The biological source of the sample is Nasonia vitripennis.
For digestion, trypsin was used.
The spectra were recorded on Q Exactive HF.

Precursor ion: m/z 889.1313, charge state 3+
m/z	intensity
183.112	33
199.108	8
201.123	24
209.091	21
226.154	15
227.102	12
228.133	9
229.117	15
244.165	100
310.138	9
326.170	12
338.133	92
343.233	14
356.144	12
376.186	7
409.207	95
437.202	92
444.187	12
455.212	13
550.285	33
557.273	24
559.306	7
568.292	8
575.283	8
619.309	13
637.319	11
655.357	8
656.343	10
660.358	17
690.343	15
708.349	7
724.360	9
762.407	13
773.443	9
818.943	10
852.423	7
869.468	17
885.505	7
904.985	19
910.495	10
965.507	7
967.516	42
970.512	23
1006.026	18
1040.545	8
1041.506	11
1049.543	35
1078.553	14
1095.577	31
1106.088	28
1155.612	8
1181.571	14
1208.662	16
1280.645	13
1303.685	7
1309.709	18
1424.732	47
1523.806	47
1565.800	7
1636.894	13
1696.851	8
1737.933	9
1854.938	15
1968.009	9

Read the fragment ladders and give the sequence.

Precursor at m/z 889.1313 and 3+, hence neutral mass 2664.372 Da.

y series, reading in from the C-terminus, initial value water plus a proton (19.018):
y2 244.165: +225.147 = a gap that fits K + P (order open)
y3 343.233: +99.068 = V
y5 559.306: +216.073 = a gap that fits D + T, or E + S (order open)
y6 660.358: +101.052 = T
y7 773.443: +113.085 = L/I
y8 910.495: +137.052 = H
y9 967.516: +57.021 = G
y10 1095.577: +128.061 = Q
y11 1208.662: +113.085 = L/I
y12 1309.709: +101.047 = T
y13 1424.732: +115.023 = D
y14 1523.806: +99.074 = V
y15 1636.894: +113.088 = L/I
y16 1737.933: +101.039 = T
How far from the last y ion to MH+? 927.45 = unidentified residues

Here is the b series, read from the N-terminus and starting from a proton (1.007):
b2 227.102: +226.095 = a gap that fits E + P (order open)
b3 356.144: +129.042 = E
b4 455.212: +99.068 = V
b5 568.292: +113.080 = L/I

Given the precursor mass, the b ion at 568.292 and the y ion at 1737.933 break bonds that are 360.16 apart: unidentified residues

These singly charged ions give only part of the sequence: [226.095 Da]EVL[360.16 Da]TLVDTLQGHLT[216.073 Da]V[225.147 Da]. L stands for leucine or isoleucine, which have the same mass.

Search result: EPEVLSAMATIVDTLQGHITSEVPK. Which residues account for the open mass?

The gap of 226.095 is EP, calculated 226.095.
The gap of 360.16 is SAMA, calculated 360.147.
The gap of 216.073 is SE, calculated 216.075.
The gap of 225.147 is PK, calculated 225.148.
Its calculated mass is 2664.368 Da, and the precursor gives 2664.372.

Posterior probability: 0.99
Peak identities: y2 (244.17), b4-H2O (437.20), b3-H2O (338.13), y13 (1424.73), y14 (1523.81), y9 (967.52), y20^2 (1049.54), b5-H2O (550.29), internal LS-H2O (183.11), y10 (1095.58), y21^2 (1106.09), internal LS (201.12), y18^2 (970.51), b2-H2O (209.09), y17^2 (904.99), y12 (1309.71), y19^2 (1006.03), y6 (660.36), y16^2 (869.47), y11 (1208.66), internal EV (229.12), y2-H2O (226.15), y10-NH3 (1078.55), y3 (343.23), y14^2 (762.41), y15 (1636.89), b4 (455.21), b2 (227.10), b3 (356.14), internal PEV (326.17), b6-H2O (637.32), y8 (910.50), y15^2 (818.94), y7 (773.44), y16 (1737.93), y20-H2O^2 (1040.55), y22^2 (1155.61), b5 (568.29), y12^2 (655.36), a2 (199.11), b7-H2O (708.35), y5 (559.31)